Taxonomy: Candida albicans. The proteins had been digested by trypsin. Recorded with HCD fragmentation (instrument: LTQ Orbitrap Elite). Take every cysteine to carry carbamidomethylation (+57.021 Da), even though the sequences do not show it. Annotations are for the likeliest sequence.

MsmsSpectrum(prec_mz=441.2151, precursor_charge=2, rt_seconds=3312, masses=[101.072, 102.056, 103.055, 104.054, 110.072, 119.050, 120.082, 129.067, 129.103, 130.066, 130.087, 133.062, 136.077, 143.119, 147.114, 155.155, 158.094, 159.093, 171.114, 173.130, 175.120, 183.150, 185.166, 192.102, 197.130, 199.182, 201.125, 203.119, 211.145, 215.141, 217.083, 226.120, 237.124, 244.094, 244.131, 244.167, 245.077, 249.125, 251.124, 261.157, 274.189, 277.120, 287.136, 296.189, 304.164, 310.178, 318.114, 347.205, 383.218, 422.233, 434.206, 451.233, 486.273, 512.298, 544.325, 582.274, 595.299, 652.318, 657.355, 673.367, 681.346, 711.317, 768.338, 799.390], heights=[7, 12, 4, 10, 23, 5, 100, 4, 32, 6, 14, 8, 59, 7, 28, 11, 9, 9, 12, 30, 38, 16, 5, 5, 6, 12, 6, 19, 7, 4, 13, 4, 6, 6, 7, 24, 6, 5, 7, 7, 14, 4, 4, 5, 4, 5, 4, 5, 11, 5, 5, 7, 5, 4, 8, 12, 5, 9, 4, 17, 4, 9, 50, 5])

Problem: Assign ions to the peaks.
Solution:
| m/z | ion |
|---|---|
| 102.056 | imm(E) |
| 104.054 | imm(M) |
| 120.082 | imm(F) |
| 143.119 | a2 |
| 158.094 | y1-NH3 |
| 171.114 | b2 |
| 175.120 | y1 |
| 287.136 | y2-NH3 |
| 304.164 | y2 |
| 318.114 | int. GEM |
| 434.206 | y3-NH3 |
| 451.233 | y3 |
| 582.274 | y4 |
| 711.317 | y5 |
| 768.338 | y6 |

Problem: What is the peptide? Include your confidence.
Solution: IGEMFER (confidence 99%)
Apparently also in the isolation window: FMDQFGPDHAR/3 at m/z 440.87, with y3 383.218, y5 595.299, y6 652.318, y7 799.390